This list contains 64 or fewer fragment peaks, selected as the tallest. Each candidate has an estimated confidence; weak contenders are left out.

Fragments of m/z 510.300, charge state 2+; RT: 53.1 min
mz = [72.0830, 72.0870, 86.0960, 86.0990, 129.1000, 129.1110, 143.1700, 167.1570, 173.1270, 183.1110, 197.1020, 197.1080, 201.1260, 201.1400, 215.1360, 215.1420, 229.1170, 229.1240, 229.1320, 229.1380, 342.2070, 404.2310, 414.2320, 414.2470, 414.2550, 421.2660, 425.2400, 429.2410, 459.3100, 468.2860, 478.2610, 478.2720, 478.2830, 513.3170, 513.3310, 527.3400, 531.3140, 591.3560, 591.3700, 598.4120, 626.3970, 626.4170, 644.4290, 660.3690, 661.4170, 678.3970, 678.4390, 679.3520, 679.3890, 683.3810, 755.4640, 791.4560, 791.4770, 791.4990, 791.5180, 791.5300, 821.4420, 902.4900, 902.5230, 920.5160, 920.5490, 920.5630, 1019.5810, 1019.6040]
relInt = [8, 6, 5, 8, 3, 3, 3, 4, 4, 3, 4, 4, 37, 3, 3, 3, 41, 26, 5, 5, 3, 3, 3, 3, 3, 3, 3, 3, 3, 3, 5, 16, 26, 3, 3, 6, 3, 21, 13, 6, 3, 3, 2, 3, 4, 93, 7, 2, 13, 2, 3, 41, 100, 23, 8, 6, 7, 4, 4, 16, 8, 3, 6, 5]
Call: VEISLGRVF
Confidence: 99%
Formula: C47H78N12O13
Monoisotopic mass: 1018.5811 Da
Bonds covered: 5 of 8
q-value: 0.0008
What each peak is: 478.2720 is y4, 591.3560 is y5 +L, 678.3970 is y6 +S, 791.4770 is y7 +I, 920.5160 is y8 +E, 229.1170 is b2 +VE, 342.2070 is b3 +I, 429.2410 is b4 +S, 404.2310 is y3-NH3, 902.5230 is y8-H2O, 201.1260 is a2, 1019.5810 is p, 414.2470 is internal SLGR, 72.0830 is V immonium, 86.0960 is L/I immonium

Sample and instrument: organism=Homo sapiens. Was there a digestion step? No, the peptides were measured without protease treatment. Instrument of acquisition: TripleTOF 5600.